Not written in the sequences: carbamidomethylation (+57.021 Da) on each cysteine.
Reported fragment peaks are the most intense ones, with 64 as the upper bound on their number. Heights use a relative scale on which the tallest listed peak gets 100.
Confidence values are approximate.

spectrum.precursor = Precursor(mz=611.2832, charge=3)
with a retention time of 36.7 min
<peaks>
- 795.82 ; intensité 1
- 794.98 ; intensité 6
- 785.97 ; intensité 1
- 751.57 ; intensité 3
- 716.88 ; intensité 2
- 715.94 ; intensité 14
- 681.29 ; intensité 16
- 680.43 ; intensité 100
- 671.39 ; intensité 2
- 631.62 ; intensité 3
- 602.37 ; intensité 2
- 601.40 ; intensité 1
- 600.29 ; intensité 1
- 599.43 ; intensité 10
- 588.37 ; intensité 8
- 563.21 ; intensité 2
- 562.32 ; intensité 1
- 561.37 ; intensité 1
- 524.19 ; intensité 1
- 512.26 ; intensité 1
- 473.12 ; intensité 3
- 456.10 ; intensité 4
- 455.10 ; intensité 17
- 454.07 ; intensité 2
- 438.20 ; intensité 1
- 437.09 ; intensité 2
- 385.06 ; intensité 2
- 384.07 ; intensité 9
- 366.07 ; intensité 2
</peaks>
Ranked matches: {"ENSAAPSPGRPQSAS(ph)PAK": "75%", "ENSAAPS(ph)PGRPQSASPAK": "10%"}
Localization is not certain.
Source protein: Paralemmin-1 (Palm, Q9Z0P4) | Protein positions: 110-127 | Organism: Mus musculus | Neutral mass: 1830.828 Da
Fragment annotation under the best match: 680.43 (y13^2); 715.94 (y14^2); 751.57 (y15^2); 473.12 (b5); 671.39 (y13-18^2); 455.10 (b5-18 or y5-98)

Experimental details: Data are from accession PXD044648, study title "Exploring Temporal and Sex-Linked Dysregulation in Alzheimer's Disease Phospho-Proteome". Species: Mus musculus. Sample conditions: material: hippocampus; time: 9 months of age; extract: TiO2-enriched phosphopeptides. The protease here was trypsin. Precursors were fragmented using CID; instrument: LTQ Orbitrap Elite. Fragment m/z values are accurate only to about 0.5.